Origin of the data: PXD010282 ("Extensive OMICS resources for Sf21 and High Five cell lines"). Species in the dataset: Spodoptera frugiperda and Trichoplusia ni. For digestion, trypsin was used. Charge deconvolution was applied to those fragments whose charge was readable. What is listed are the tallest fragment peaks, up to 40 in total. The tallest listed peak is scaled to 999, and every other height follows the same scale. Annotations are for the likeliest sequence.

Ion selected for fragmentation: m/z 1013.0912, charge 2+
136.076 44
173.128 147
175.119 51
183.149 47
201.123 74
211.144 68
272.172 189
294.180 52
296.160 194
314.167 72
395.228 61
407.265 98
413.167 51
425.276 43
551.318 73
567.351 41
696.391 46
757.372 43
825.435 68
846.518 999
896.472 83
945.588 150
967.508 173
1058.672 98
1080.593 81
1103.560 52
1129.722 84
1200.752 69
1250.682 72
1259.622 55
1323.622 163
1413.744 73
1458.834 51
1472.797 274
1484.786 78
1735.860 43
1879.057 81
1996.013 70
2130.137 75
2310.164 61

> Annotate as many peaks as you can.
y1+ at 175.119, a2+ at 183.149, b2+ at 211.144, internal VPP at 294.180, b4-H2O+ at 407.265, b4+ at 425.276, b6+ at 567.351, b7+ at 696.391, b8+ at 825.435, y8+ at 846.518, b9+ at 896.472, y9+ at 945.588, b10+ at 967.508, y10+ at 1058.672, b11+ at 1080.593, y12+ at 1200.752, y14+ at 1458.834

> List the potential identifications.
- PLLTAAEEAALVPPPAPLVR: high

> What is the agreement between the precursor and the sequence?
With a calculated m/z of 1013.0908, the error comes to +0.4 ppm.